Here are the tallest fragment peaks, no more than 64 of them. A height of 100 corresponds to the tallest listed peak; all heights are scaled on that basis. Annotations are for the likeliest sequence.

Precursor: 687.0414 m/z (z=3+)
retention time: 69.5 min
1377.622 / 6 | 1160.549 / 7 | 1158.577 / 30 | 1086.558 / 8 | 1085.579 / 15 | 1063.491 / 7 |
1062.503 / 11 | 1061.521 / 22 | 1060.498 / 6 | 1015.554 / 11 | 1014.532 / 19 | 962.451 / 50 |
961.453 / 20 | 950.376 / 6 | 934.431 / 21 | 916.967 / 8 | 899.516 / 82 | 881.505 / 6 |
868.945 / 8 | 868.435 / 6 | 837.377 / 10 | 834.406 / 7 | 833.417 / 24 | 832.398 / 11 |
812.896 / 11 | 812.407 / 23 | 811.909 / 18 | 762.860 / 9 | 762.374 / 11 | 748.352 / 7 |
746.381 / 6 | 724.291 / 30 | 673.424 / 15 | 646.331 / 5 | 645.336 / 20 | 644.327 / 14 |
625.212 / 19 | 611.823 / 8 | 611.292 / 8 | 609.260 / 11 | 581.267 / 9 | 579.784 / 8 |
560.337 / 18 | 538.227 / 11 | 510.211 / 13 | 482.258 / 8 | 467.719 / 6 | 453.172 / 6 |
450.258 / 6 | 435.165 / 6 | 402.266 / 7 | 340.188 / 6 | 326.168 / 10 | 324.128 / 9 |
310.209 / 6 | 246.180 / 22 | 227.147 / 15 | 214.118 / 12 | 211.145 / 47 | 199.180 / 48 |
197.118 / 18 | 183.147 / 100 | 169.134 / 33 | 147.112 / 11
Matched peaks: y1+ +K (147.112), y2+ +V (246.180), y4+ +GV (402.266), y6+ +GT (560.337), y7+ +L (673.424), y9+ +PE (899.516), y9++ (450.258), y10+ +D (1014.532), y11+ +A (1085.579), y12++ +H (611.823), y15++ +GDE (762.374), y16++ +V (811.909), y17++ +I (868.435), y18++ +P (916.967), y9-H2O+ (881.505), a2+ (199.180), PIV internal (310.209), HAD internal (324.128), PEL internal (340.188), DEHA internal (453.172), PIVGD internal (482.258), y16++ M+1 (812.407)
Best candidate: LIPIVGDEHADPELGTGVVK (high)
Mods: none
Molecular formula: C92H151N23O30
Intensity explained: 34%
Protein's organism: Streptococcus pneumoniae
Residues whose order the peaks leave open: G6-E8, P12-E13, G15-T16, G17-V18

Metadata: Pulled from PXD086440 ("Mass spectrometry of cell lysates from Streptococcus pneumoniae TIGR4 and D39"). The study covers Streptococcus pneumoniae TIGR4 and Streptococcus pneumoniae D39. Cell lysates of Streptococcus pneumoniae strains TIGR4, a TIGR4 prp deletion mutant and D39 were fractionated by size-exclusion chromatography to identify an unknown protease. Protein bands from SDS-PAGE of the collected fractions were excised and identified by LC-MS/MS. Digestion of the proteins employed trypsin. Which instrument? Q Exactive HF.